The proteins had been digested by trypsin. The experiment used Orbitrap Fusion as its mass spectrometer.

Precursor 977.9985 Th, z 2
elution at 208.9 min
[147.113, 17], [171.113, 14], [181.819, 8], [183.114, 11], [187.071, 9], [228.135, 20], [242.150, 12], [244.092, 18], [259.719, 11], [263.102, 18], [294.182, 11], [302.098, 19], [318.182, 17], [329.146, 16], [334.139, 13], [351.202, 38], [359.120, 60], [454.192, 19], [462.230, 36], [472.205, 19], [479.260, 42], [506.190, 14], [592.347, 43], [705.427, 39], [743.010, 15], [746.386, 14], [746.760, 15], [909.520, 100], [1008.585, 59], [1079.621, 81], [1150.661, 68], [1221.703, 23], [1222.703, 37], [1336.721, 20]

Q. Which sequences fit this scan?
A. LGGEDFDAAAVGFLLQGFK (0.99)

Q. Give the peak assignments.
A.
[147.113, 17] y1, [171.113, 14] b2, [181.819, 8] ?, [183.114, 11] ?, [187.071, 9] int(GE), [228.135, 20] b3, [242.150, 12] int(LQ), [244.092, 18] int(GGE), [259.719, 11] ?, [263.102, 18] int(DF), [294.182, 11] y2, [302.098, 19] int(GED), [318.182, 17] int(GFL), [329.146, 16] int(DAAA), [334.139, 13] int(FDA), [351.202, 38] y3, [359.120, 60] int(GGED), [454.192, 19] b5-H2O, [462.230, 36] y4-NH3, [472.205, 19] b5, [479.260, 42] y4, [506.190, 14] ?, [592.347, 43] y5, [705.427, 39] y6, [743.010, 15] ?, [746.386, 14] ?, [746.760, 15] ?, [909.520, 100] y8, [1008.585, 59] y9, [1079.621, 81] y10, [1150.661, 68] y11, [1221.703, 23] y12, [1222.703, 37] ?, [1336.721, 20] y13

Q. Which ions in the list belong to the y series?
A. y1, y2, y3, y4, y5, y6, y8, y9, y10, y11, y12 and y13.